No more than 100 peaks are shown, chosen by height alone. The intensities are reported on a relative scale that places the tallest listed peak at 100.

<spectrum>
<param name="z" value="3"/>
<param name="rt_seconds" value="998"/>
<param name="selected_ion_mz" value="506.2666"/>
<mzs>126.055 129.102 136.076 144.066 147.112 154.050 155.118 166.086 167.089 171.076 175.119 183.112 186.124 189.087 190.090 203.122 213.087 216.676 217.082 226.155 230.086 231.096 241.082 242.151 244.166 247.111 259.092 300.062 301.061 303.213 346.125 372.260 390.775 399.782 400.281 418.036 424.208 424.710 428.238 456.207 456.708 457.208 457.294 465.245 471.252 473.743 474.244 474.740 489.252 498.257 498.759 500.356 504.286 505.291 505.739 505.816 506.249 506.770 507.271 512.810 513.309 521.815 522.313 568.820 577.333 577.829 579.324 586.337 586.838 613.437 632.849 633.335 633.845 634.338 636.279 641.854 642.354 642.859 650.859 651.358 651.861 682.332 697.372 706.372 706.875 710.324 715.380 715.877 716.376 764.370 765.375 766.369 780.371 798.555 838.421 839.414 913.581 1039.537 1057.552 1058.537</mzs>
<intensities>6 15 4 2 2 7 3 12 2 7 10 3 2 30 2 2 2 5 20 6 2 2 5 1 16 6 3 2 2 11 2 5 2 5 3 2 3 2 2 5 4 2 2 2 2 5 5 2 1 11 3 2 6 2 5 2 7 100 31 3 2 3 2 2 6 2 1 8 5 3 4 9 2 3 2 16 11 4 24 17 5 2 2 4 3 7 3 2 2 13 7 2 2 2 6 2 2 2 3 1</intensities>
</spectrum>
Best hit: SEEEEDGKLKKPK - 0.99
PTMs: none; Bond coverage: 11 of 12; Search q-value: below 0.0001; From protein: DNA topoisomerase 1 (Top1, Q04750); Observed mass: 1515.778 Da; Order taken from the database: G7-K8
Ions assigned: 129.102 -> y_1-H2O; 147.112 -> y_1; 189.087 -> a_2; 190.090 -> a_2 M+1; 217.082 -> b_2; 226.155 -> y_2-H2O; 244.166 -> y_2; 346.125 -> b_3; 372.260 -> y_3; 399.782 -> y_7 2+; 400.281 -> y_7 2+ M+1; 457.294 -> y_8 2+; 500.356 -> y_4; 512.810 -> y_9-H2O 2+; 513.309 -> y_9-H2O 2+ M+1; 521.815 -> y_9 2+; 522.313 -> y_9 2+ M+1; 577.333 -> y_10-H2O 2+; 577.829 -> y_10-H2O 2+ M+1; 586.337 -> y_10 2+; 586.838 -> y_10 2+ M+1; 613.437 -> y_5; 641.854 -> y_11-H2O 2+; 642.354 -> y_11-H2O 2+ M+1; 642.859 -> y_11-H2O 2+ M+2; 650.859 -> y_11 2+; 651.358 -> y_11 2+ M+1; 651.861 -> y_11 2+ M+2; 706.372 -> y_12-H2O 2+; 706.875 -> y_12-H2O 2+ M+1; 715.380 -> y_12 2+; 715.877 -> y_12 2+ M+1; 716.376 -> y_12 2+ M+2; 798.555 -> y_7; 913.581 -> y_8

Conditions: Species of origin: Mus musculus. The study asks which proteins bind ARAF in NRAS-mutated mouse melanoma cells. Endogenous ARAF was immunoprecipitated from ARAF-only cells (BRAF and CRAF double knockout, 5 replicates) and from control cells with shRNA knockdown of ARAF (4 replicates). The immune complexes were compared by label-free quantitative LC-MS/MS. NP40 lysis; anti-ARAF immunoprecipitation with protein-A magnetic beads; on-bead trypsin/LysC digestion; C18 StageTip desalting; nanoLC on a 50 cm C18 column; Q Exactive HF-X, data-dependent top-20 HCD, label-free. Digestion enzyme: trypsin. Spectra from Q Exactive HF-X, fragmentation method HCD.